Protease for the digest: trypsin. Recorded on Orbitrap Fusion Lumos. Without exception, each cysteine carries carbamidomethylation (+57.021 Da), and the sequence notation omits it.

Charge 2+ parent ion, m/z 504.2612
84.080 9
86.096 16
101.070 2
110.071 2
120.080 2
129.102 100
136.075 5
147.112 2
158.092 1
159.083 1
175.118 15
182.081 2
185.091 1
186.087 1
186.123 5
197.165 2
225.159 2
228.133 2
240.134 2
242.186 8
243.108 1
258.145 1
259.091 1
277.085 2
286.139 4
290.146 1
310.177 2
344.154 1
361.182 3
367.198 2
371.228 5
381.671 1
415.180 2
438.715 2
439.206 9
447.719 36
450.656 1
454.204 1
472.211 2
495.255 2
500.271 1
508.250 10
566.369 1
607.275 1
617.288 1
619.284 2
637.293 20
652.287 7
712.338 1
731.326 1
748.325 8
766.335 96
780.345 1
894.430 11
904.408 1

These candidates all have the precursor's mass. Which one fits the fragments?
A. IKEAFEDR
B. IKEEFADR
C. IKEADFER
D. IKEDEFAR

B fits best. b and y ions matched: 8 for A, 11 for B, 7 for C and 7 for D.

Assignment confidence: 99%
Annotated peaks: Imm-K-NH3 = 84.08, Imm-L/I = 86.10, Imm-F = 120.08, y1-NH3 = 158.09, y1 = 175.12, b2-NH3 = 225.16, internal KE-H2O = 240.13, b2 = 242.19, internal KE = 258.15, internal EE = 259.09, y2 = 290.15, y3-NH3 = 344.15, y3 = 361.18, b3 = 371.23, y7-H2O^2+ = 438.72, y7-NH3^2+ = 439.21, y7^2+ = 447.72, p-H2O^2+ = 495.26, b4 = 500.27, y4 = 508.25, y5-H2O = 619.28, y5 = 637.29, y6-H2O = 748.33, y6 = 766.34, y7 = 894.43